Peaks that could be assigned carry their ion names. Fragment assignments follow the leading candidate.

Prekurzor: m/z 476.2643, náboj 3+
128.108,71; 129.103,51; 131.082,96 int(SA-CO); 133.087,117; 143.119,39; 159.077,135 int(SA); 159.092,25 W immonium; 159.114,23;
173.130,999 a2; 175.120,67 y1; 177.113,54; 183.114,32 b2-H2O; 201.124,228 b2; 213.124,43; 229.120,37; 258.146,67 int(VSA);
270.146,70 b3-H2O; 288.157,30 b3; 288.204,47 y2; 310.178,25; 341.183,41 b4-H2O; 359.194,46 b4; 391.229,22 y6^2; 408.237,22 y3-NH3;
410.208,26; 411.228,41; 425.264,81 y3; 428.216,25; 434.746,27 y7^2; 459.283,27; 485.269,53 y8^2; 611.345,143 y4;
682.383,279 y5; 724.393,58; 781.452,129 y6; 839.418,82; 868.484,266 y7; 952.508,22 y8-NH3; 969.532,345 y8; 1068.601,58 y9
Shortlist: {"TVSAVTSVAWHLR": "99%"}
Elemental formula: C64H103N19O18; Calculated mass: 1425.7728 Da; Cleavages seen: 11 of 12; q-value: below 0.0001; Protein match: Uncharacterized protein LOC113496134 (LOC113496134, A0A7E5VRY9); Protein positions: 694-706; Species: Trichoplusia ni; Precursor neutral mass: 1425.771 Da; Order not shown by the fragments: T1-V2

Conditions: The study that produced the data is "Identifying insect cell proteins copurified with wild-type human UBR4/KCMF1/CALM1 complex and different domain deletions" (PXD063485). Sample: Trichoplusia ni. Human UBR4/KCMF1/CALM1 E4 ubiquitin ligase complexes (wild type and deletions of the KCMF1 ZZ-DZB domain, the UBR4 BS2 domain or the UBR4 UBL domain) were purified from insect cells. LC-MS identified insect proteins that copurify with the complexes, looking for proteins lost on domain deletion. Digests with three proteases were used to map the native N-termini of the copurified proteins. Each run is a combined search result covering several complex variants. Conditions of this sample: strain: High Five cells; material: purified recombinant human UBR4/KCMF1/CALM1 complex with copurified insect proteins; extract: HisTrap affinity and size-exclusion purification. The enzyme used for digestion was trypsin. For these measurements the instrument was Orbitrap Exploris 480 and fragmentation was done by HCD.